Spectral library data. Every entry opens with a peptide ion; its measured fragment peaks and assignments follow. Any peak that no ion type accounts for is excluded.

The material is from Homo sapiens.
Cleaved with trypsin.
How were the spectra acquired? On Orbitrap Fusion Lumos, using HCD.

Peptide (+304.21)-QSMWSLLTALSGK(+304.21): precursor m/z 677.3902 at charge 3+
159.091	21	imm W
173.092	5	internal TA
173.128	5	internal SL-CO
197.128	9	internal LT-H2O
201.123	9	internal SL
215.139	5	internal LT
305.214	8	cleaved tag
433.273	9	b1
451.320	39	y1
502.294	4	b2-H2O
508.341	85	y2
520.305	13	b2
577.363	5	y3-H2O
595.373	100	y3
623.350	4	a3
633.335	4	b3-H2O
651.344	56	b3
690.446	4	y4-H2O
708.457	44	y4
779.493	17	y5
809.429	6	a4
837.423	38	b4
880.541	17	y6
906.444	83	b5-H2O
924.455	81	b5
1009.543	5	a6
1019.528	18	b6-H2O
1037.538	48	b6
1150.622	11	b7
1233.659	5	b8-H2O
Match probability: 99%

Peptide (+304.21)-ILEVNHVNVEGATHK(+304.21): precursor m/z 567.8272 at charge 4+
214.118	8	internal VN
294.693	33	y2++
305.214	20	cleaved tag
345.216	14	y3++
351.176	6	internal VNH
409.246	9	y5++
418.298	21	b1
451.319	100	y1
465.926	7	y10+++
473.767	7	y6++
497.287	7	b6-NH3++
505.800	33	b6++
531.382	15	b2
555.335	12	b7++
563.573	9	precursor-NH3++++
563.822	6	precursor-NH3++++ isotope
580.322	20	y8++
588.378	22	y2
603.844	9	b8-NH3++
612.356	29	b8++
629.856	17	y9++
660.424	42	b3
661.890	14	b9++
689.426	13	y3
726.412	9	b10++
754.921	12	b11++
759.492	23	b4
790.441	7	b12++
817.483	11	y5
873.535	67	b5
946.527	7	y6
Match probability: 99%

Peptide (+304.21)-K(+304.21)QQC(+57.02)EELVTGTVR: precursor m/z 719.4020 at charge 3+
175.119	81	y1
257.160	17	y2-NH3
305.214	35	cleaved tag
369.262	18	b1++
432.256	26	y4
433.290	21	b2++
497.320	26	b3++
516.276	16	y5-NH3
533.303	46	y5
632.371	43	y6
641.855	27	b5++
706.378	96	b6++
745.455	56	y7
762.919	74	b7++
812.453	23	b8++
874.497	59	y8
1003.538	39	y9
1163.568	72	y10
1274.605	21	y11-NH3
1291.627	49	y11
1402.664	28	y12-NH3
1419.685	100	y12
Match probability: 99%

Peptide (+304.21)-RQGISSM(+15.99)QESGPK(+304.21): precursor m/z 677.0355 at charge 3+
274.689	14	y2++
305.214	7	cleaved tag
451.319	18	y1
467.274	7	b6++
548.372	33	y2
604.821	7	b8++
605.392	30	y3
629.367	7	b3-NH3
655.703	100	precursor-CH4SO+++
669.341	8	b9++
692.424	38	y4
712.858	7	b10++
741.367	7	b11++
742.451	9	b4-NH3
821.465	12	y5
829.482	7	b5-NH3
933.541	6	b6
1016.577	8	b7-CH4SO
1144.635	7	b8-CH4SO
1273.676	13	b9-CH4SO
1360.706	10	b10-CH4SO
1417.731	14	b11-CH4SO
Match probability: 99%